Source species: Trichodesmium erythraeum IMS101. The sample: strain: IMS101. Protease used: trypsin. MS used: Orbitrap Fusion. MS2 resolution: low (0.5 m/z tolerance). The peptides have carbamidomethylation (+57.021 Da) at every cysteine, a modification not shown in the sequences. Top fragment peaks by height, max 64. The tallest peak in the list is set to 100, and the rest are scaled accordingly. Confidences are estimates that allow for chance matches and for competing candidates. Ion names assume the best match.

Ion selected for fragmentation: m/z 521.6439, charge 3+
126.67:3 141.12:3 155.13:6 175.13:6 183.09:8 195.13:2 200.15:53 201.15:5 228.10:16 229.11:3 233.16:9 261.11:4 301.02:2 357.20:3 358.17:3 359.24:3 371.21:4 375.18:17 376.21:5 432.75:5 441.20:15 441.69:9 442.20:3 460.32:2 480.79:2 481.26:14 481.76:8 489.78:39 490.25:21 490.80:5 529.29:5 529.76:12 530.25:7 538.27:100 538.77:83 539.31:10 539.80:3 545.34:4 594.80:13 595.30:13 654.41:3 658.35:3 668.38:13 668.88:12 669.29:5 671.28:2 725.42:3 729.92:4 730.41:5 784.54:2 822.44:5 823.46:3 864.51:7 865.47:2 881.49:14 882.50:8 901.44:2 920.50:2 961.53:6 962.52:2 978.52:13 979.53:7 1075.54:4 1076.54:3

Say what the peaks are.
y1 (175.13) | y3 (371.21) | y6 (671.28) | y7 (784.54) | y8 (881.49) | y8 2+ (441.20) | y9 (978.52) | y9 2+ (489.78) | y10 (1075.54) | y10 2+ (538.27) | y11 2+ (594.80) | y12 2+ (668.38) | b2 (228.10) | b3 (375.18) | b3-H2O (357.20) | b3-NH3 (358.17) | a2 (200.15) | y10-NH3 2+ or y10-H2O 2+ (529.76) | b3 iso1 (376.21) | y8 iso1 (882.50)

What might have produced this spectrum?
1. NIFLPPPLSGRPVR	0.99